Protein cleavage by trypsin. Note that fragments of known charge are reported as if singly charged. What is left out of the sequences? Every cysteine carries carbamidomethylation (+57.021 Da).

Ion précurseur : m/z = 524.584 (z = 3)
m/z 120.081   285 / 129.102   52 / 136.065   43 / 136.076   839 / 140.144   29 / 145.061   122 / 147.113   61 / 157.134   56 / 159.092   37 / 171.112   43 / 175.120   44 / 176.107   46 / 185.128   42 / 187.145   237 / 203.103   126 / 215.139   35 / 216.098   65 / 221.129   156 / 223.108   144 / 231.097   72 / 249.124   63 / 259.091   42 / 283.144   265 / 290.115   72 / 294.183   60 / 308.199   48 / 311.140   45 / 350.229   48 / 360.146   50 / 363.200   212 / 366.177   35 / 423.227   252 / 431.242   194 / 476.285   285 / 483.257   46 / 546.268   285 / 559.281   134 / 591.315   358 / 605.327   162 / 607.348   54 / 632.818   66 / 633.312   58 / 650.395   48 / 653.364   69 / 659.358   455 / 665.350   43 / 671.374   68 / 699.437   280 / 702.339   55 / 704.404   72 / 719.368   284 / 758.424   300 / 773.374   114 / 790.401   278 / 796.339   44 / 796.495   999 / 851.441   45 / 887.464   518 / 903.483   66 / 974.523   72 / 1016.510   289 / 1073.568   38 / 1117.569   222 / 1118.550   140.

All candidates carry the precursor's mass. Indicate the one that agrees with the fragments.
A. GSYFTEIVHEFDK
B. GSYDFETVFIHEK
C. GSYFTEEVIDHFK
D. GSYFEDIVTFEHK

Candidate C: GSYFTEEVIDHFK.

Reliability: 0.99
Peak labels: 147.113 y1, 294.183 y2, 431.242 y3, 546.268 y4, 659.358 y5, 758.424 y6, 887.464 y7, 1016.510 y8, 1117.569 y9, 559.281 y9^2, 632.818 y10^2, 145.061 b2, 129.102 y1-H2O, 290.115 b3-H2O, 366.177 IDH internal, 120.081 immonium F, 136.076 immonium Y